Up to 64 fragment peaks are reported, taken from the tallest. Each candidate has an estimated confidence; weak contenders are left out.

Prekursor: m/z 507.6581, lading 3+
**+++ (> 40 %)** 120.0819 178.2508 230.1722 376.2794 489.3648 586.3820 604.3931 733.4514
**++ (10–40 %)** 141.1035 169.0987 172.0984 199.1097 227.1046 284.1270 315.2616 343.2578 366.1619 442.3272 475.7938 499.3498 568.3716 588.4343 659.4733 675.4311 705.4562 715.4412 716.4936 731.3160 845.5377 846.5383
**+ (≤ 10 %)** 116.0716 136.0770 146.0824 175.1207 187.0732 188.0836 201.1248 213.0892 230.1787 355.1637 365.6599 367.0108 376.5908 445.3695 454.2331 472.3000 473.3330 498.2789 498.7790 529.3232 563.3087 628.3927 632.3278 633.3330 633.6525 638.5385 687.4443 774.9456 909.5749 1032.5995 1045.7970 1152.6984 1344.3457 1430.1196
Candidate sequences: {"[+229.1629]-IVGSFIADLK[+229.1629]": 0.99}
PTMs: a TMT 6/10/11-plex tag on the N-terminus and a TMT 6/10/11-plex tag on K10
Molecular formula: C66[13C]8H123N13[15N]2O18
Calculated monoisotopic mass: 1519.9380 Da
Precursor error: +9.5 ppm
Cleavages seen: 9 of 9
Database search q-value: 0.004
From protein: Penicillin-binding protein 1A (Dhaf_0235, B8G0N4)
Protein positions: 120-129
Species: Desulfitobacterium hafniense
Observed mass: 1519.952 Da
Order taken from the database: none
Peak annotations:
120.08 imm(F)
187.07 int AD
230.17 cleaved tag
315.26 a1
343.26 b1
376.28 y1
442.33 b2
489.36 y2
499.35 b3
568.37 b4-H2O
586.38 b4
604.39 y3
675.43 y4
705.46 a5
715.44 b5-H2O
733.45 b5
846.54 b6
1032.60 b8

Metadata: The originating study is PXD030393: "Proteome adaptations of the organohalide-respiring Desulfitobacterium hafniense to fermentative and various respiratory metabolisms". The sample is from Desulfitobacterium hafniense DCB-2. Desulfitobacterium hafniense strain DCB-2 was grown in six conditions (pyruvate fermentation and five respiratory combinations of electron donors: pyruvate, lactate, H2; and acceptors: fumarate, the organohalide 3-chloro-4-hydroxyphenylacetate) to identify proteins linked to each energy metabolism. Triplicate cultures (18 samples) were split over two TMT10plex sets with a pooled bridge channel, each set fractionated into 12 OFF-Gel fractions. Proteins were digested with trypsin. Acquisition: HCD on Orbitrap Fusion Lumos.